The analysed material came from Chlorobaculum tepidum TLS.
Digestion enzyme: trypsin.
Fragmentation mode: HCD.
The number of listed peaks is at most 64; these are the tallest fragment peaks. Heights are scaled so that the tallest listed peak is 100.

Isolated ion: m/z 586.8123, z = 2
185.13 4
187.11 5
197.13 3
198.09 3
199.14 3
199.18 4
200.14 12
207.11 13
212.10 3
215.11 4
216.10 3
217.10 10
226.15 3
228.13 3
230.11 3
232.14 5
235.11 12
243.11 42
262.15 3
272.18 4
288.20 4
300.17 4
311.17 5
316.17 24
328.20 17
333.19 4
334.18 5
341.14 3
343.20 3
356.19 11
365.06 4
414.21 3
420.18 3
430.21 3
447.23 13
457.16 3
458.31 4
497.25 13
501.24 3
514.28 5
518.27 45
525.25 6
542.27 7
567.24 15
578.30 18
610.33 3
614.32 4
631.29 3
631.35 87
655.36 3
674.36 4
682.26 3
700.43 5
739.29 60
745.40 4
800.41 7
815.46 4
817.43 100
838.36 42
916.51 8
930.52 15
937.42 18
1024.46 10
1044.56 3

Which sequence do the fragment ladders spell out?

Neutral precursor mass: 1171.610 Da, from m/z 586.8123 at charge 2+.

The y ions, taken from the C-terminus, build up from water plus a proton (19.018):
y2 232.14: +213.12 = perhaps G + R, or N + V (order unknown)
y3 333.19: +101.05 = T
y4 447.23: +114.04 = N
y5 518.27: +71.04 = A
y6 631.35: +113.08 = L/I
y7 817.43: +186.08 = W
y8 930.52: +113.09 = L/I
y9 1044.56: +114.04 = N
MH+ - last y ion: 128.06 = perhaps Q, or A + G (order unknown)

b ladder (N-terminus first), start = proton (1.007):
b? 243.11: +242.10 = perhaps N + Q (order unknown)
b? 356.19: +113.08 = L/I
b? 542.27: +186.08 = W
b? 655.36: +113.09 = L/I

These steps get as far as {128.06}NLWLANT{213.12}, leaving the gaps open. Any L could be I.

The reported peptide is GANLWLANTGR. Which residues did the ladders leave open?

Gap 128.06 -> GA (128.059)
Gap 213.12 -> GR (213.123)
The whole peptide comes to 1171.610 Da, against 1171.610 measured.

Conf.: high
Matched peaks: 185.13 internal LA | 198.09 internal NT-H2O | 200.14 internal NL-CO | 215.11 a3 | 216.10 internal NT | 228.13 internal NL | 232.14 y2 | 243.11 b3 | 272.18 internal LW-CO | 300.17 internal LW | 316.17 y3-NH3 | 328.20 a4 | 333.19 y3 | 356.19 b4 | 414.21 internal NLW | 430.21 y4-NH3 | 447.23 y4 | 501.24 y5-NH3 | 514.28 a5 | 518.27 y5 | 525.25 b5-NH3 | 542.27 b5 | 578.30 prec-NH3^2 | 614.32 y6-NH3 | 631.35 y6 | 655.36 b6 | 800.41 y7-NH3 | 817.43 y7 | 930.52 y8 | 1044.56 y9
Probable second peptide in the scan: QETDLELLGR (2+, m/z 587.31): 458.31 y4 | 700.43 y6 | 815.46 y7 | 916.51 y8